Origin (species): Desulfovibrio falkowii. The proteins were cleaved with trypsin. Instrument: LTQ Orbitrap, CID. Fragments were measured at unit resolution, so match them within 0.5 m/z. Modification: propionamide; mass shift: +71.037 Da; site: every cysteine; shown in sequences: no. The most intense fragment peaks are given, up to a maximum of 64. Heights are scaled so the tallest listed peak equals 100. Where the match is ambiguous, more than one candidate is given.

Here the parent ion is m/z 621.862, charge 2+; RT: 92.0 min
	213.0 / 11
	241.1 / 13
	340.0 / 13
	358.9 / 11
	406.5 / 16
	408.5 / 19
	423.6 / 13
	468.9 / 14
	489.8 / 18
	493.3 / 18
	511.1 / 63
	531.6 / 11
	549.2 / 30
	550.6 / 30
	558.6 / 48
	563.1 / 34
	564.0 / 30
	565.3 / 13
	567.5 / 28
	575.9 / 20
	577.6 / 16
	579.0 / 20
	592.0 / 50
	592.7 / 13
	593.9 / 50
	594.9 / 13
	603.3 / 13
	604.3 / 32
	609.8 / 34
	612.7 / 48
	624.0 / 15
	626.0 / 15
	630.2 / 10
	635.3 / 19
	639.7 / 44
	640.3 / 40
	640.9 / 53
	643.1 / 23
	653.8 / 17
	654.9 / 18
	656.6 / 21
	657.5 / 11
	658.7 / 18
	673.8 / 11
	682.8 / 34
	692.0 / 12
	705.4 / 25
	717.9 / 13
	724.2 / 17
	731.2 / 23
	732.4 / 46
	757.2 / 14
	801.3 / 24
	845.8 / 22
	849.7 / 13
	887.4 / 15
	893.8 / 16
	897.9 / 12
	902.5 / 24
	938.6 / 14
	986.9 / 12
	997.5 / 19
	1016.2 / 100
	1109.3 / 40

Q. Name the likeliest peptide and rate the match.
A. IIGGGLPVGAFGGK (confidence 99%)

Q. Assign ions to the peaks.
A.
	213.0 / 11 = ?
	241.1 / 13 = ?
	340.0 / 13 = ?
	358.9 / 11 = ?
	406.5 / 16 = ?
	408.5 / 19 = ?
	423.6 / 13 = ?
	468.9 / 14 = ?
	489.8 / 18 = ?
	493.3 / 18 = b6-H2O
	511.1 / 63 = b6
	531.6 / 11 = ?
	549.2 / 30 = ?
	550.6 / 30 = ?
	558.6 / 48 = ?
	563.1 / 34 = ?
	564.0 / 30 = ?
	565.3 / 13 = y13²⁺
	567.5 / 28 = ?
	575.9 / 20 = ?
	577.6 / 16 = ?
	579.0 / 20 = ?
	592.0 / 50 = ?
	592.7 / 13 = ?
	593.9 / 50 = ?
	594.9 / 13 = ?
	603.3 / 13 = ?
	604.3 / 32 = ?
	609.8 / 34 = ?
	612.7 / 48 = prec-H2O²⁺
	624.0 / 15 = ?
	626.0 / 15 = ?
	630.2 / 10 = ?
	635.3 / 19 = y7
	639.7 / 44 = ?
	640.3 / 40 = ?
	640.9 / 53 = ?
	643.1 / 23 = ?
	653.8 / 17 = ?
	654.9 / 18 = ?
	656.6 / 21 = ?
	657.5 / 11 = ?
	658.7 / 18 = ?
	673.8 / 11 = ?
	682.8 / 34 = ?
	692.0 / 12 = ?
	705.4 / 25 = ?
	717.9 / 13 = ?
	724.2 / 17 = ?
	731.2 / 23 = ?
	732.4 / 46 = y8
	757.2 / 14 = ?
	801.3 / 24 = ?
	845.8 / 22 = ?
	849.7 / 13 = ?
	887.4 / 15 = ?
	893.8 / 16 = ?
	897.9 / 12 = ?
	902.5 / 24 = y10
	938.6 / 14 = ?
	986.9 / 12 = ?
	997.5 / 19 = ?
	1016.2 / 100 = y12
	1109.3 / 40 = ?

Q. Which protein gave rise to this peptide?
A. Glutamate-1-semialdehyde 2,1-aminomutase (hemL, A0ABQ0E4Y6), residues 267 to 280.

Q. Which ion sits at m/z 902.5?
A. The peak at m/z 902.5 is y10: the last 10 residues (GLPVGAFGGK), charge 1+.

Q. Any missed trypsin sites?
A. Zero missed sites.